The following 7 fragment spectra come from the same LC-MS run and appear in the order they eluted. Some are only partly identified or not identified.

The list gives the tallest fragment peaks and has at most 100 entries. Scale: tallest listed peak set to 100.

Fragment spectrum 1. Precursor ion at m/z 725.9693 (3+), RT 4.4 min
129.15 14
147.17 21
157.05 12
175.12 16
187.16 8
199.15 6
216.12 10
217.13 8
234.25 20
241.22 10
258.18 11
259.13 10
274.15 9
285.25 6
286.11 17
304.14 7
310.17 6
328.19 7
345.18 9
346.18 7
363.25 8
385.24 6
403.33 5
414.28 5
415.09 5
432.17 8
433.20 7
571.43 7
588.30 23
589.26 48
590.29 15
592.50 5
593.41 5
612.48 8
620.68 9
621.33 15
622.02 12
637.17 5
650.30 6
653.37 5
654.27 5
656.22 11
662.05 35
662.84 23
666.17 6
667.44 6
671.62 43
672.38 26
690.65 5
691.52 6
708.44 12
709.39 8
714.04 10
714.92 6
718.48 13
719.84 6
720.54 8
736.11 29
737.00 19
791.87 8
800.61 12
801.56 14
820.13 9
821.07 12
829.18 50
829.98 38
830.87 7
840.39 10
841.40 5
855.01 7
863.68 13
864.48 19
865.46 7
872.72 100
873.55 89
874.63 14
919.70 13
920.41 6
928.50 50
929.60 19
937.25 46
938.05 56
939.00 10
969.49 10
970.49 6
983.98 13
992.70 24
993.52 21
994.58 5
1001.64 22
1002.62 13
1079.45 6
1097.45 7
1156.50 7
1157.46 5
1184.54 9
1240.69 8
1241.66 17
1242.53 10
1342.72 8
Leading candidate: SSQESGEETGSQENHPQ[Deamidated]ESK
Estimated probability: 0.85
Lower-ranked matches: SSQESGEETGSQEN[Deamidated]HPQESK (0.10)
Positional isomers that this scan does not fully resolve.
Precursor mass error: +1.1 ppm
Neutral mass: 2174.886 Da
Fragment matches (best match):
147.17: y1
234.25: y2
363.25: y3
589.26: y5
840.39: y7
969.49: y8
1097.45: y9
1184.54: y10
1241.66: y11
621.33: y11²⁺
1342.72: y12
671.62: y12²⁺
829.18: y15²⁺
872.72: y16²⁺
937.25: y17²⁺
1001.64: y18²⁺
175.12: b2
432.17: b4
1079.45: b11
129.15: y1-H2O
571.43: y5-H2O
708.44: y6-H2O
612.48: y11-H2O²⁺
791.87: y14-H2O²⁺
928.50: y17-H2O²⁺
157.05: b2-H2O
285.25: b3-H2O
414.28: b4-H2O
590.29: y5+i
841.40: y7+i
970.49: y8+i
1242.53: y11+i

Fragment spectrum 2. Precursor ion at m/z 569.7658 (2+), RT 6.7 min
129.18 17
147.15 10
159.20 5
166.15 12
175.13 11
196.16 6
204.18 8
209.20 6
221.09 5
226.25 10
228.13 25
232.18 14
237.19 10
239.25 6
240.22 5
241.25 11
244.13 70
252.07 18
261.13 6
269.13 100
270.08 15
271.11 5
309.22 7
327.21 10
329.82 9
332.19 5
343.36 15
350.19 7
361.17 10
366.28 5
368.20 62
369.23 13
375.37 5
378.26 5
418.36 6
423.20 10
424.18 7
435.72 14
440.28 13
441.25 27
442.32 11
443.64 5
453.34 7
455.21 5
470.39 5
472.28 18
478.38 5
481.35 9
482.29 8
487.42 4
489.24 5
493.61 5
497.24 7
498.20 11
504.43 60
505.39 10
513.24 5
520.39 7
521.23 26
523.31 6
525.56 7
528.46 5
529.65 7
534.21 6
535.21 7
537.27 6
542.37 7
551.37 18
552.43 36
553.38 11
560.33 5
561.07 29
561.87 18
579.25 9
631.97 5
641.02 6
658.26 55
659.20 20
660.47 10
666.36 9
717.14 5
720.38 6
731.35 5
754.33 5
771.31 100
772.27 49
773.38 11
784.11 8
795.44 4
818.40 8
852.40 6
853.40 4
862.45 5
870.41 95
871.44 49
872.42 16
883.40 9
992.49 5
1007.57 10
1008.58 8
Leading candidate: MHVLHC[Carbamidomethyl]Q[Deamidated]GR
Estimated probability: 0.99
Precursor mass error: -0.1 ppm
Neutral mass: 1137.517 Da
Fragment matches:
175.13: y1
232.18: y2
361.17: y3
521.23: y4
261.13: y4²⁺
658.26: y5
329.82: y5²⁺
771.31: y6
870.41: y7
435.72: y7²⁺
1007.57: y8
504.43: y8²⁺
269.13: b2
368.20: b3
481.35: b4
754.33: y6-NH3
852.40: y7-H2O
350.19: b3-H2O
241.25: a2 or b4²⁺
561.07: precursor-H2O²⁺
369.23: b3+i
659.20: y5+i
772.27: y6+i
871.44: y7+i
1008.58: y8+i

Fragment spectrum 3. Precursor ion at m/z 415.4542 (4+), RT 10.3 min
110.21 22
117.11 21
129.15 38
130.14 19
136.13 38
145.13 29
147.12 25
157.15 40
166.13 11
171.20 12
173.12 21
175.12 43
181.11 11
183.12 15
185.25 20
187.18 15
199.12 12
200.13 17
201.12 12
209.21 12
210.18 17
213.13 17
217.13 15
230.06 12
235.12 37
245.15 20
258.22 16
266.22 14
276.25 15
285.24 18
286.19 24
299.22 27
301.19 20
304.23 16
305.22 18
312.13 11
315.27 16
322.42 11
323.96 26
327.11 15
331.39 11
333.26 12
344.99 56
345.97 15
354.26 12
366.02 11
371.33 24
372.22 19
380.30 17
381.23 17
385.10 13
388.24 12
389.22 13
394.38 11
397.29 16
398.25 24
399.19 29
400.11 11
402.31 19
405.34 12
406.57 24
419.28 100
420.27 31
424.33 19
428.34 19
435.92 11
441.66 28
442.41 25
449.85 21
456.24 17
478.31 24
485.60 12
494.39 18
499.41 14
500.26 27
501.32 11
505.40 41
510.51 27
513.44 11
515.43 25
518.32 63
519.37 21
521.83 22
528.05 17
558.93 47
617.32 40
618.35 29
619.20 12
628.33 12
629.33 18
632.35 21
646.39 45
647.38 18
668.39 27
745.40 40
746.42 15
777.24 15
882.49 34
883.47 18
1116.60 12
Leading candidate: SGSCAHPHHQVVPFR
Estimated probability: 0.99
Precursor mass error: -1.1 ppm
Neutral mass: 1657.788 Da
Fragment matches:
175.12: y1
419.28: y3
518.32: y4
617.32: y5
745.40: y6
882.49: y7
441.66: y7²⁺
510.51: y8²⁺
1116.60: y9
558.93: y9²⁺
145.13: b2
777.24: b8
389.22: b8²⁺
521.83: b10²⁺
157.15: y1-H2O
117.11: a2
110.21: imm H
420.27: y3+i
519.37: y4+i
746.42: y6+i
883.47: y7+i

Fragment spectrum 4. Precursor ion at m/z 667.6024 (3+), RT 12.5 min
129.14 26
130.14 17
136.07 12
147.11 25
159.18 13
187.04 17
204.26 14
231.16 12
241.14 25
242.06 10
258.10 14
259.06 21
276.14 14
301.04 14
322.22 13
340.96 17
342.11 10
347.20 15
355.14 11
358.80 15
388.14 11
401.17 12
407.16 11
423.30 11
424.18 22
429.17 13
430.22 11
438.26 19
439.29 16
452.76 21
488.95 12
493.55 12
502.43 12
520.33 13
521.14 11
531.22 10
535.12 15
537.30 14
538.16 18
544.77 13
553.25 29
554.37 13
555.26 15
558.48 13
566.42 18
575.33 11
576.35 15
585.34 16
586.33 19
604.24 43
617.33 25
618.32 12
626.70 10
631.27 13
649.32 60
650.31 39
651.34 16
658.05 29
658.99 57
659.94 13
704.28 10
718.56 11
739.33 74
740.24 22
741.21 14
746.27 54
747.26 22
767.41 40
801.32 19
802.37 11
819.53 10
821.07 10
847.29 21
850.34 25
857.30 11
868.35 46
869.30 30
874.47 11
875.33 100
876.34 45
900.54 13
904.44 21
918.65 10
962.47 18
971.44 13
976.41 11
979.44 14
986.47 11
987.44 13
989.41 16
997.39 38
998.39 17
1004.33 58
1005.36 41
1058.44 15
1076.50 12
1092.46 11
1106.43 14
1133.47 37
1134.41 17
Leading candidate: SQ[Deamidated]REDEEEEEGENYQ[Deamidated]K
Estimated probability: 0.95
Precursor mass error: +4.3 ppm
Neutral mass: 1999.785 Da
Fragment matches:
147.11: y1
276.14: y2
553.25: y4
739.33: y6
868.35: y7
997.39: y8
187.04: b3²⁺
617.33: b5
746.27: b6
875.33: b7
438.26: b7²⁺
1004.33: b8
1133.47: b9
129.14: y1-H2O
258.10: y2-H2O
850.34: y7-H2O
355.14: b3-H2O
857.30: b7-H2O
136.07: imm Y
554.37: y4+i
618.32: b5+i
740.24: y6+i
747.26: b6+i
869.30: y7+i
876.34: b7+i
998.39: y8+i
1005.36: b8+i
1134.41: b9+i

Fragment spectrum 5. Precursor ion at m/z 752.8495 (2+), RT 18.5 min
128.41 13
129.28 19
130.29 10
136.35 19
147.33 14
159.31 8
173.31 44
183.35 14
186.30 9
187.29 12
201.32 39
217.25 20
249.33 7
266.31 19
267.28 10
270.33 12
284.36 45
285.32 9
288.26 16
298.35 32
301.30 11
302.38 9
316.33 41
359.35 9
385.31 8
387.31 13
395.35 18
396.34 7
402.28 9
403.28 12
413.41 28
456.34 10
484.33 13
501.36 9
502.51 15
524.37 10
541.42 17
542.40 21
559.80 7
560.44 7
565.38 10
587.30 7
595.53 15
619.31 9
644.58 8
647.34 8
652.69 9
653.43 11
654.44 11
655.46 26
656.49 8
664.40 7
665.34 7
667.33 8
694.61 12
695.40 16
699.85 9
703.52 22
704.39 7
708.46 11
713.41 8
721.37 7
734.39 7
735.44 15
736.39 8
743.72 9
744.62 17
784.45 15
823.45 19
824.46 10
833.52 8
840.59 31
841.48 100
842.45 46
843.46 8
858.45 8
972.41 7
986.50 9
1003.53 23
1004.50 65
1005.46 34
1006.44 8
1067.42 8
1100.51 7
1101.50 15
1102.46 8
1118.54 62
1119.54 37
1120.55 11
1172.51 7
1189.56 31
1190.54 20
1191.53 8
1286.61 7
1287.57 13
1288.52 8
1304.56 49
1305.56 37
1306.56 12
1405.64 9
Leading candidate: VTDANYGELQ[Deamidated]EHK
Estimated probability: 0.95
Precursor mass error: +0.2 ppm
Neutral mass: 1503.684 Da
Fragment matches:
147.33: y1
284.36: y2
413.41: y3
542.40: y4
655.46: y5
784.45: y6
841.48: y7
1004.50: y8
1118.54: y9
559.80: y9²⁺
1189.56: y10
595.53: y10²⁺
1304.56: y11
1405.64: y12
201.32: b2
316.33: b3
387.31: b4
501.36: b5
664.40: b6
721.37: b7
129.28: y1-H2O
266.31: y2-H2O
395.35: y3-H2O
524.37: y4-H2O
1100.51: y9-H2O
1172.51: y10-NH3
1286.61: y11-H2O
183.35: b2-H2O
298.35: b3-H2O
484.33: b5-NH3
647.34: b6-NH3
833.52: b8-NH3
173.31: a2
288.26: a3
359.35: a4
703.52: y12²⁺ or b7-H2O
136.35: imm Y
656.49: y5+i
842.45: y7+i
1005.46: y8+i
1119.54: y9+i
1190.54: y10+i
1305.56: y11+i

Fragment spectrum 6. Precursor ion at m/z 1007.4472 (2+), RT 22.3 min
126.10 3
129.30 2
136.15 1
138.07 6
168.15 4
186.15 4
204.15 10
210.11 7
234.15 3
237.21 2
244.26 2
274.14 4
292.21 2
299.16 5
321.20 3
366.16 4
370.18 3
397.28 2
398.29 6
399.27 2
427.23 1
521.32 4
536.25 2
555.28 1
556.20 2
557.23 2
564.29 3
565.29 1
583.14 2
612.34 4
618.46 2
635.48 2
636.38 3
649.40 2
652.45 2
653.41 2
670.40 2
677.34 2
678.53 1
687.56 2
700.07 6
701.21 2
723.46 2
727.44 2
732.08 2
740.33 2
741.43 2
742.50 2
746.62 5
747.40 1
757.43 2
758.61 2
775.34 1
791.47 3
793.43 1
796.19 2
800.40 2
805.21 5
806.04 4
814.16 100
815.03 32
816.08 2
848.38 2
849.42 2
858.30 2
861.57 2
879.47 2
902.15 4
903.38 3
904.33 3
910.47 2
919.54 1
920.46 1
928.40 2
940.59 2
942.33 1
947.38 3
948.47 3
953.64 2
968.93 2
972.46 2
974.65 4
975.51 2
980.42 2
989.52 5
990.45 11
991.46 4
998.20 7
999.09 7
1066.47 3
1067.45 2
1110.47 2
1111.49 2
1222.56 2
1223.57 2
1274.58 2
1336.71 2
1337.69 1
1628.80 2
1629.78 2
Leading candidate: unassigned
Neutral mass: 2012.880 Da

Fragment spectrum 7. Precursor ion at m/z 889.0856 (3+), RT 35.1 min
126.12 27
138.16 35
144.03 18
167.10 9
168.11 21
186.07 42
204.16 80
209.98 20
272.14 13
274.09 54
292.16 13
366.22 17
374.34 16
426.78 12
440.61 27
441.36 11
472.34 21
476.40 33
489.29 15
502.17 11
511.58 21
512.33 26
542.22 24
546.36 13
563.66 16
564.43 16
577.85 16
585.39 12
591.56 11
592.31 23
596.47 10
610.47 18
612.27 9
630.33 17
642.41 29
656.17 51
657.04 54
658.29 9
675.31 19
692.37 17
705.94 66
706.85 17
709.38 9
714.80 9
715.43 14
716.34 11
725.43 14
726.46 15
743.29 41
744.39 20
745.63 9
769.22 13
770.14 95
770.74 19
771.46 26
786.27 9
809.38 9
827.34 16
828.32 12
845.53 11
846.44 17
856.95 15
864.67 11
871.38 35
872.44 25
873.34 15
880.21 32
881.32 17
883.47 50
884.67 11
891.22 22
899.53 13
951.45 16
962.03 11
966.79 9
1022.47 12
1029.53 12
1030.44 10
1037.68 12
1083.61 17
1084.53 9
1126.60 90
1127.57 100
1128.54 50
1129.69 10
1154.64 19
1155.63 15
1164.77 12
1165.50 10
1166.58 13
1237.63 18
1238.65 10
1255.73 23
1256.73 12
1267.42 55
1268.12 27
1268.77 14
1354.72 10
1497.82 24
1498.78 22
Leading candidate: RDDDGALHAAC[Carbamidomethyl]Q[Deamidated]VQPSATLDAAQ[Deamidated]PR
Estimated probability: 0.60
Lower-ranked matches: RDDDGALHAAC[Carbamidomethyl]QVQ[Deamidated]PSATLDAAQPR as its M+1 isotope (0.10); RDDDGALHAAC[Carbamidomethyl]Q[Deamidated]VQPSATLDAAQPR as its M+1 isotope (0.10); RDDDGALHAAC[Carbamidomethyl]Q[Deamidated]VQ[Deamidated]PSATLDAAQPR (0.05)
Neutral mass: 2664.235 Da
Fragment matches (best match):
472.34: y4
658.29: y6
771.46: y7
872.44: y8
1127.57: y11
1354.72: y13
962.03: y18²⁺
502.17: b4
630.33: b6
743.29: b7
951.45: b9
476.40: b9²⁺
1022.47: b10
656.17: b12²⁺
705.94: b13²⁺
770.14: b14²⁺
542.22: b5-NH3
612.27: b6-H2O
1165.50: b11-NH3
809.38: b15-H2O²⁺
272.14: y2 or b2
744.39: b7+i
873.34: y8+i
1128.54: y11+i

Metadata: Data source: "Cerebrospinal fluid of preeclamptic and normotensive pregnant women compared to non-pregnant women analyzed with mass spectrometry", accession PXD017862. Source organism: Homo sapiens. The study asks whether pregnancy-related proteins in cerebrospinal fluid are associated with preeclampsia. CSF collected at spinal anesthesia from preeclamptic women, normotensive pregnant women and non-pregnant women was compared by label-free proteomics. Sample details: material: cerebrospinal fluid. Enzymatic digestion was performed using trypsin. Which instrument and fragmentation? Orbitrap Fusion Lumos and HCD. MS2 resolution: low (0.5 m/z tolerance).